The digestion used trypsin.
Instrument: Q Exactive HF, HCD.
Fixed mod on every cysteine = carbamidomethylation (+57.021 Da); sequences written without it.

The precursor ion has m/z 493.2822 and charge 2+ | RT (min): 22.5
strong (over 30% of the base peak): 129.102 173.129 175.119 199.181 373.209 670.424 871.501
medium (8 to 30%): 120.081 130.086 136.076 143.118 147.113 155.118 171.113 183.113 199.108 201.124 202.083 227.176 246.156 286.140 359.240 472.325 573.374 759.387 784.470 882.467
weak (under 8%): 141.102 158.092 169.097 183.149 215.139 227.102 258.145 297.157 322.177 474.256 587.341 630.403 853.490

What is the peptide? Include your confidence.
ILGDITPEK 0.99

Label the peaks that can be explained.
y1-H2O	129.10
y1-NH3	130.09
y1	147.11
a2	199.18
b2	227.18
y2-H2O	258.15
int LGD	286.14
y3	373.21
y4	474.26
y5	587.34
y7	759.39

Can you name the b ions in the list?
b2.